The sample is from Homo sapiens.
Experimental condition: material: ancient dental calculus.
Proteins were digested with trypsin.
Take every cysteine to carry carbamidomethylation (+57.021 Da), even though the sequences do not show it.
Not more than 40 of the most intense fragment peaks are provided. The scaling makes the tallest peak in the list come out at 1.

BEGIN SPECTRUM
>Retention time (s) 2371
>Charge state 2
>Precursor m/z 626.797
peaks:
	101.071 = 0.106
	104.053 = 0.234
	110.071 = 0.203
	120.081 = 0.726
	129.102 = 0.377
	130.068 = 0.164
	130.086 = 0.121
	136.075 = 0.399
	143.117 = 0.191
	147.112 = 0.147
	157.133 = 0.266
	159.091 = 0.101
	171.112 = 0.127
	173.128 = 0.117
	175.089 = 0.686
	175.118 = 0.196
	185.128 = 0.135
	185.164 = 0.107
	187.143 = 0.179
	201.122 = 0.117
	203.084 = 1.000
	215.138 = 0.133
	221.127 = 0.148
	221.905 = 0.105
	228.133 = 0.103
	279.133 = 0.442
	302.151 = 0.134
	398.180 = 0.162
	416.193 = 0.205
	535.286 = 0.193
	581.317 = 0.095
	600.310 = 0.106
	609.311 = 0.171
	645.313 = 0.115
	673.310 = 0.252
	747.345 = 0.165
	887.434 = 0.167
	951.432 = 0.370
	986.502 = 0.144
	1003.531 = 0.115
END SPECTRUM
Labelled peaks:
* 279.133 = y2
* 416.193 = y3
* 600.310 = y5
* 747.345 = y6
* 951.432 = y8
* 203.084 = b2
* 302.151 = b3
* 398.180 = y3-H2O
* 887.434 = y8-CH4SO
* 986.502 = y9-CH4SO
* 175.089 = a2
* 143.117 = AV-CO internal
* 157.133 = LA-CO internal
* 171.112 = AV internal
* 185.128 = LA internal
* 228.133 = AVG internal
* 104.053 = imm M
* 110.071 = imm H
* 120.081 = imm F
* 136.075 = imm Y
Candidates, best first:
1. MAVGFM[+15.9949]LAHPY - confident
PTMs: oxidation on M6
Explained intensity: 66%
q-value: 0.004